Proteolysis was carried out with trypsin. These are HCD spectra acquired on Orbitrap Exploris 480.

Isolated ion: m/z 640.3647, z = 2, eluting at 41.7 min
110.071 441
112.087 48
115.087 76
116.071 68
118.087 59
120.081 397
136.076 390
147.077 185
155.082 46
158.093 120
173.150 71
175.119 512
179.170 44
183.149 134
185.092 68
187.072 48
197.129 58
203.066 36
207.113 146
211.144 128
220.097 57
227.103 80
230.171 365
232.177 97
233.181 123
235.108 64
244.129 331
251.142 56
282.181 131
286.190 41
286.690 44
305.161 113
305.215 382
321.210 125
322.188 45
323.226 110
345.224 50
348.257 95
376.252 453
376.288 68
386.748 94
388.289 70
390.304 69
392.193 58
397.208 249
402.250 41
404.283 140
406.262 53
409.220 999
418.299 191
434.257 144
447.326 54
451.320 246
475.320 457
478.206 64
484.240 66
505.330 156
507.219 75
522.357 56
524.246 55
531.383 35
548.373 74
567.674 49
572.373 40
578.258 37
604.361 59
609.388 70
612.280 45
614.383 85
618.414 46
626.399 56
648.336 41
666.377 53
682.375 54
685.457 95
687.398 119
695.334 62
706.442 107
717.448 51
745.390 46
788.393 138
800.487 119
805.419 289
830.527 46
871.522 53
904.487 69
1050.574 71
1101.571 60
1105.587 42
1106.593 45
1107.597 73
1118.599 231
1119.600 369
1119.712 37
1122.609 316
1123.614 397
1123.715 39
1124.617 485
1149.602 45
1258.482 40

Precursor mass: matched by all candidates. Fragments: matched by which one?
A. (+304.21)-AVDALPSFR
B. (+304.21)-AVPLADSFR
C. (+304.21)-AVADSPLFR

It is B, (+304.21)-AVPLADSFR. Number of matched b and y ions: 8 for A, 11 for B and 6 for C.

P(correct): 0.99
Fragment ions: 409.220: y3, 175.119: y1, 475.320: b2, 376.252: b1, 120.081: F immonium, 305.215: cleaved tag, 805.419: y7, 397.208: int PLAD, 788.393: y7-NH3, 282.181: int PLA, 158.093: y1-NH3, 305.161: y2-NH3, 685.457: b4, 348.257: a1, 507.219: y4-NH3, 904.487: y8, 484.240: int PLADS, 392.193: y3-NH3, 524.246: y4, 447.326: a2, 871.522: b6, 112.087: R-NH3 immonium, 322.188: y2, 572.373: b3, 578.258: y5-NH3